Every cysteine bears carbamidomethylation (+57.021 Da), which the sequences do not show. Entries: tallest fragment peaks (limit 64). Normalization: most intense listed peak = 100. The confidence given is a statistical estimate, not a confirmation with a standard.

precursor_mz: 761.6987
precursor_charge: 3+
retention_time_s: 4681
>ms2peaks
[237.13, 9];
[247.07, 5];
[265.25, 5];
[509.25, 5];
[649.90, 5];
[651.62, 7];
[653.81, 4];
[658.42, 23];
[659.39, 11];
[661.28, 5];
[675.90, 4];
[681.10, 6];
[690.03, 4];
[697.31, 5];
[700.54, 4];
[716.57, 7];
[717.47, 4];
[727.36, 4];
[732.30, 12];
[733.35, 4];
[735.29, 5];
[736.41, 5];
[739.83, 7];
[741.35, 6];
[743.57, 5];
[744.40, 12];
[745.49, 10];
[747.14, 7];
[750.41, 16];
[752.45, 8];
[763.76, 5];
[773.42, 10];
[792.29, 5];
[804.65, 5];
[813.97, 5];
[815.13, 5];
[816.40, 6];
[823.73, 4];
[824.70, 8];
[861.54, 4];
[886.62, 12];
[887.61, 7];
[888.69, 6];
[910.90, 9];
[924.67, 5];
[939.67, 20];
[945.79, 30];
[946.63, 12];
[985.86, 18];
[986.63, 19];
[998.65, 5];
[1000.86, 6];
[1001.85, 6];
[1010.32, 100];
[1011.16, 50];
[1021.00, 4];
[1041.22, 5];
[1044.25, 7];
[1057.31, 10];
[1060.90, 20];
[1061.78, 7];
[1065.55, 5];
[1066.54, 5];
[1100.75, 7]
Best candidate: YTEDEINAVLQVLDPNNEGK with a sodium ion in place of a proton (+21.982 Da) (unlocalised)
ID confidence: 90%
Organism: Trypanosoma brucei | Observed mass: 2282.074 Da
Fragment ions:
y18++	1010.32
y17++	945.79
y6	658.42
y19++	1060.90
y9	985.86
y8	886.62
y6 M+1	659.39
b9	1057.31
y7 or b6	773.42
a2	237.13
b4	509.25
b11++	649.90
b2	265.25

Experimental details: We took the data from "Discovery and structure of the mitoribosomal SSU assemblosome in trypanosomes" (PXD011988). The analysed material came from Trypanosoma brucei brucei TREU927. Conditions of this sample: strain: TREU927; material: affinity-purified mitoribosomal small subunit assembly intermediate. Peptides were generated by digestion with trypsin. Recorded on LTQ Orbitrap Elite. Expect fragment mass errors of up to 0.5 m/z.